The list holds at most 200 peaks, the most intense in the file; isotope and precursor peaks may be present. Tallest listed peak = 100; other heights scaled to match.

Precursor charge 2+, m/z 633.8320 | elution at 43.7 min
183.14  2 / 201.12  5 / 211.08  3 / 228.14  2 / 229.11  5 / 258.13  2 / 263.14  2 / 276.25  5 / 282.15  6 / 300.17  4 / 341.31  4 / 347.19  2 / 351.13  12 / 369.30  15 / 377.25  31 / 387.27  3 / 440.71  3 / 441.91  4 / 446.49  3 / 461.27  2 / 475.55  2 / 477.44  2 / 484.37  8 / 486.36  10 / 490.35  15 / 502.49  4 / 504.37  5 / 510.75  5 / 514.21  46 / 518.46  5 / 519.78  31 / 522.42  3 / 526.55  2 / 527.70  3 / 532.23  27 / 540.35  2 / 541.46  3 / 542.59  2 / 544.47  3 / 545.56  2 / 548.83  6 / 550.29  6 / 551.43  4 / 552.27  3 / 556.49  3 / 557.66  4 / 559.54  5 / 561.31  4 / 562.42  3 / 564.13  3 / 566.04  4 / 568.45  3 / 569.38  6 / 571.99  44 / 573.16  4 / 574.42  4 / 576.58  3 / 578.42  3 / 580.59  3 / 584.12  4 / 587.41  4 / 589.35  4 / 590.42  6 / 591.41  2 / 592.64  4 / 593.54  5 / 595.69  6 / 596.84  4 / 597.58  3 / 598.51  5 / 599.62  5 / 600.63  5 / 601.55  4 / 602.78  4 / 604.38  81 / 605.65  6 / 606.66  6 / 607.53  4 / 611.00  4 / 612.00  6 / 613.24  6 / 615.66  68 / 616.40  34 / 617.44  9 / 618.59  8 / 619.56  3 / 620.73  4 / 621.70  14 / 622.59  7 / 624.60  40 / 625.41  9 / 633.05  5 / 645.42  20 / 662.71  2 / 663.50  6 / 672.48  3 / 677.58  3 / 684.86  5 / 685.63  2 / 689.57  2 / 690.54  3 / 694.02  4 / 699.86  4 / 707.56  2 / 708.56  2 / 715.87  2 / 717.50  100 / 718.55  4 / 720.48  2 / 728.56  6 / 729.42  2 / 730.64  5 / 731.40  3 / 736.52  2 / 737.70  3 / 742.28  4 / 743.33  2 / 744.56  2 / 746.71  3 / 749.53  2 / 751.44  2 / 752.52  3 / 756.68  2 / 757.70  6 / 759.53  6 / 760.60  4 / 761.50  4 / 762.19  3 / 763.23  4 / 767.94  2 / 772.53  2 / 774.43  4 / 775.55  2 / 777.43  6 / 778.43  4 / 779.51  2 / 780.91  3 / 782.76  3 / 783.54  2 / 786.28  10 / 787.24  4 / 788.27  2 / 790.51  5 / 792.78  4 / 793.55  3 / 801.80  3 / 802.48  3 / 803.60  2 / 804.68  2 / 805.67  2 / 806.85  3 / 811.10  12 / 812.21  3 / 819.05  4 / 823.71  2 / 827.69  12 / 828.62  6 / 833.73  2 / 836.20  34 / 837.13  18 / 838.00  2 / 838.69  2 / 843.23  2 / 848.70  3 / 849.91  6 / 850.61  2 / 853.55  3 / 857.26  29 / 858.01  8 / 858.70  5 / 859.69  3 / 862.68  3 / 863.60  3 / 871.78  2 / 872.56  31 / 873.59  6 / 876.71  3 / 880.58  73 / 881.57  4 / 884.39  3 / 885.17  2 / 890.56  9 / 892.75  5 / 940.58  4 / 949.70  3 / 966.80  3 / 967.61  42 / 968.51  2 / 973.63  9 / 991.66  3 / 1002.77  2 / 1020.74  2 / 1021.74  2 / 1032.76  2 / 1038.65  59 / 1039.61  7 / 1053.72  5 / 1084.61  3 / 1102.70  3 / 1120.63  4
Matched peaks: [(276.25, "y2 +EK"), (377.25, "y3 +T"), (490.35, "y4 +I"), (604.38, "y5 +N"), (717.50, "y6 +L"), (880.58, "y7 +Y"), (967.61, "y8 +S"), (484.37, "y8++"), (1038.65, "y9 +A"), (519.78, "y9++"), (387.27, "b4"), (550.29, "b5 +Y"), (663.50, "b6 +L"), (777.43, "b7 +N"), (890.56, "b8 +I"), (991.66, "b9 +T"), (369.30, "b4-H2O"), (532.23, "b5-H2O"), (645.42, "b6-H2O"), (872.56, "b8-H2O"), (973.63, "b9-H2O"), (624.60, "prec-H2O++"), (718.55, "y6 iso1"), (778.43, "b7 iso1"), (881.57, "y7 iso1"), (968.51, "y8 iso1"), (1039.61, "y9 iso1")]
Top hit: EVASYLNITEK
Reliability: very high, 99%
Next best: -
Modifications: none; Elemental formula: C56H91N13O20; Intensity explained: 41%; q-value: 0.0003

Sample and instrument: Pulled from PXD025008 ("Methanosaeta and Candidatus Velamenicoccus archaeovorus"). Experimental condition: run type: fraction series; organism: Methanosaeta and Candidatus Velamenicoccus archaeovorus (enrichment culture); material: cells; medium: methanogenic medium with limonene as carbon source; fraction: gel slice 10. Enzyme used for proteolysis: trypsin. Instrument used: LTQ Orbitrap Velos. Fragmentation used: CID. Fragments were measured at unit resolution, so match them within 0.5 m/z.